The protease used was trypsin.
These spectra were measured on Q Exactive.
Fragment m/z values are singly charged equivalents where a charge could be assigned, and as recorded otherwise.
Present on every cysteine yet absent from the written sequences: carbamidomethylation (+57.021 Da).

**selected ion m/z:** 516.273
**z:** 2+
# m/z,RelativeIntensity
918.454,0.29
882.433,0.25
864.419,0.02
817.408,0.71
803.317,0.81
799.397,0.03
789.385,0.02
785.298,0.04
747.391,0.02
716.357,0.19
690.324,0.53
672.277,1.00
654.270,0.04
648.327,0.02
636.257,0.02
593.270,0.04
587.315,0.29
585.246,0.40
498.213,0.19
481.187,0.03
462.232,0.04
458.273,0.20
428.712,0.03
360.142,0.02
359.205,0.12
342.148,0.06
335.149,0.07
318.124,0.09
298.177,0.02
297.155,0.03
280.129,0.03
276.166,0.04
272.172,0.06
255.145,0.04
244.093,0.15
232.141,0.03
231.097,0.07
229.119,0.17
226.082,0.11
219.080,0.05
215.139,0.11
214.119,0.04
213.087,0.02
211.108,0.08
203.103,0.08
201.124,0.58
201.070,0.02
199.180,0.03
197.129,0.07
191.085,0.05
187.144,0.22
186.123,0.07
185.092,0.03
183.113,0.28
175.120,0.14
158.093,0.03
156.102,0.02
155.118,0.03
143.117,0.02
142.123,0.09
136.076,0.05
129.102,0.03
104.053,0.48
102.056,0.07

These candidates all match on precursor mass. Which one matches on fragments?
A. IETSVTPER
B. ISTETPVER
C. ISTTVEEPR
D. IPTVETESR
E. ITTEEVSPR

ITTEEVSPR (E). Matched b and y ion counts: 2 for A, 3 for B, 4 for C, 2 for D and 9 for E.

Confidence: 0.99
Ion assignments: 175.120 = y1; 272.172 = y2; 359.205 = y3; 458.273 = y4; 587.315 = y5; 716.357 = y6; 817.408 = y7; 918.454 = y8; 215.139 = b2; 158.093 = y1-NH3; 255.145 = y2-NH3; 799.397 = y7-H2O; 197.129 = b2-H2O; 298.177 = b3-H2O; 187.144 = a2; 360.142 = internal-TEE; 102.056 = imm E